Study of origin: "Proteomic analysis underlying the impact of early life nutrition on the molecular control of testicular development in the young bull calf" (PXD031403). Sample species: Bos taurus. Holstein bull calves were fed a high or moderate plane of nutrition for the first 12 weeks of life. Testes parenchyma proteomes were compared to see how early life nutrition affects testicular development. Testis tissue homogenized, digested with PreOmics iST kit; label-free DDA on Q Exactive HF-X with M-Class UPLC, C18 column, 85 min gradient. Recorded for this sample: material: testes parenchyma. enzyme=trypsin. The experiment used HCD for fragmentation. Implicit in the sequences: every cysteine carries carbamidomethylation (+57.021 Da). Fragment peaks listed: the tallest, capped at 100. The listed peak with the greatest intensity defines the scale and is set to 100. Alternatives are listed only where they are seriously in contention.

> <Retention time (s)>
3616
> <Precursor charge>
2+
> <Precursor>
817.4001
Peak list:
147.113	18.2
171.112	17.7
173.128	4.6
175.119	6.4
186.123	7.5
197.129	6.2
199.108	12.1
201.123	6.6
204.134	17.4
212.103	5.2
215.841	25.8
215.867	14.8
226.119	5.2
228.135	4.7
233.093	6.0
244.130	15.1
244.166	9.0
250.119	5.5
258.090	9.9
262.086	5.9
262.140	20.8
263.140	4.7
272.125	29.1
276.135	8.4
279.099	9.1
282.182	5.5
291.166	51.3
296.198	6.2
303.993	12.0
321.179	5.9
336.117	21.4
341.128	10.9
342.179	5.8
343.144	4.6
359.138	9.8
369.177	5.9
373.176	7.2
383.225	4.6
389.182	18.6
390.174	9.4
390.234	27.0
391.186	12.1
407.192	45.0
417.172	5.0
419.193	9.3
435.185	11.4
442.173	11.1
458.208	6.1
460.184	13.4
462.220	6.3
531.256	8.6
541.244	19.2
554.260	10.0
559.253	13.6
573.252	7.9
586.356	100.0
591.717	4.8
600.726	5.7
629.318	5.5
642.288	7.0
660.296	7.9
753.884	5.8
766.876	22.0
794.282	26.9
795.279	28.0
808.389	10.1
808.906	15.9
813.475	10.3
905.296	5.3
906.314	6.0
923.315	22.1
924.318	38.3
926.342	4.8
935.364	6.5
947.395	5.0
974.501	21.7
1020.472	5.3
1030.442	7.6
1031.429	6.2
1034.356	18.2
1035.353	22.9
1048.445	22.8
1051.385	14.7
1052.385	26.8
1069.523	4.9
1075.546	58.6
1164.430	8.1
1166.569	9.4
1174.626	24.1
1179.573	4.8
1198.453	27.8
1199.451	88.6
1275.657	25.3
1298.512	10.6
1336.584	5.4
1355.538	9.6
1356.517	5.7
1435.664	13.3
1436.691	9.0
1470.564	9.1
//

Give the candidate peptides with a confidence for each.
TPCTVTCN[Deamidated]IPVVSGK 98%

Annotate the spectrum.
y1 147.11, y2 204.13, y3 291.17, y4 390.23, y6 586.36, y9 974.50, y10 1075.55, y11 1174.63, y12 1275.66, y14++ 766.88, b2 199.11, b3 359.14, b4 460.18, b5 559.25, b6 660.30, b8 935.36, b9 1048.45, y2-H2O 186.12, y12-H2O++ 629.32, b3-H2O 341.13, b4-H2O 442.17, b5-H2O 541.24, b6-H2O 642.29, b9-H2O 1030.44, b9-NH3 1031.43, a2 171.11, a5 531.26, precursor-H2O++ 808.39, int VSG-H2O 226.12, int VSG 244.13, int PVV 296.20, int PCTV 458.21

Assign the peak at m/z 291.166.
m/z 291.166 represents y3, namely the last 3 residues (SGK), charge 1+.

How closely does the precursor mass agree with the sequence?
The computed m/z is 817.3998; the error is therefore +0.3 ppm.